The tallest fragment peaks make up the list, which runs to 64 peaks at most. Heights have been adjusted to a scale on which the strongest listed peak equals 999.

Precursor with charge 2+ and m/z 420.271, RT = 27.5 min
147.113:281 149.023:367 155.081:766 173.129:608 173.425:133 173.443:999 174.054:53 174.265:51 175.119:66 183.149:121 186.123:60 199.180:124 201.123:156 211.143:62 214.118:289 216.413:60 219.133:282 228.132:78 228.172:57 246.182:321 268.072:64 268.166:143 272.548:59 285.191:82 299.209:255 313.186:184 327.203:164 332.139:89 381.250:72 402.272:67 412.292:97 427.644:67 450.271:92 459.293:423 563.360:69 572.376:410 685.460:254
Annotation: 147.113 (y1); 246.182 (y2); 402.272 (y4); 459.293 (y5); 572.376 (y6); 685.460 (y7); 155.081 (b2); 268.166 (b3); 381.250 (b4); 228.172 (y2-H2O); 214.118 (int(GGV)); 228.132 (int(LGG)); 313.186 (int(GGVV)); 327.203 (int(LGGV))
ID: GPLLGGVVK (99%)
Monoisotopic mass: 838.5276 Da | Bond coverage: 6 of 8 | Protein match: Iron-sulfur cluster carrier protein (CD630_17300, Q186T9) | Organism: Clostridioides difficile

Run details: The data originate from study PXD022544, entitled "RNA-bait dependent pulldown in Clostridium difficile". Sample from Clostridioides difficile 630. Protein digestion was performed with trypsin. Note that the data were acquired on Orbitrap Fusion with HCD fragmentation.